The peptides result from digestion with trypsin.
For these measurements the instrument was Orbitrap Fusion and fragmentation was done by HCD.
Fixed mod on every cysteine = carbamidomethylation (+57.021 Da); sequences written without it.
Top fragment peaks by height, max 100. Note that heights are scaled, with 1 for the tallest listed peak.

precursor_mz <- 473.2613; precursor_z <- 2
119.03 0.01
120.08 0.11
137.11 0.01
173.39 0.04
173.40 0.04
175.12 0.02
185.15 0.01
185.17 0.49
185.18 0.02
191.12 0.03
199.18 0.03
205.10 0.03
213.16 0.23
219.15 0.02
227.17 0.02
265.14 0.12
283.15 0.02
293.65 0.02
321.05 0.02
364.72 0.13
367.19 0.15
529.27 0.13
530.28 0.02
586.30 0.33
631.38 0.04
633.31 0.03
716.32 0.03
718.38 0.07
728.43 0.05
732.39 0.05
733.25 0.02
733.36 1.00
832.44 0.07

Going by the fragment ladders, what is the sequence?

The neutral mass calculated from the precursor m/z 473.2613 and charge 2+ is 944.508 Da.

The y ions, taken from the C-terminus, build up from water plus a proton (19.018):
y1 175.12: +156.10 = R
y? 529.27: +354.15 = a gap, left open
y? 586.30: +57.03 = G
y? 733.36: +147.06 = F
y? 832.44: +99.08 = V
Subtract the last y ion from the whole peptide (MH+): 113.08 = L/I

These steps get as far as LVFG{354.15}R, leaving the gaps open. Leu and Ile weigh the same, so both are written L.

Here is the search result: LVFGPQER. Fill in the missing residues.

PQE accounts for the 354.15 gap (calc. 354.154).
Calculated mass 944.508 Da; observed 944.508 Da.

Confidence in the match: high
Explained peaks: F immonium 120.08, y(1) 175.12, a(2) 185.17, int. FG 205.10, b(2) 213.16, y(4)^2+ 265.14, y(5)^2+ 293.65, y(6)^2+ 367.19, y(4) 529.27, y(5) 586.30, y(6) 733.36, y(7) 832.44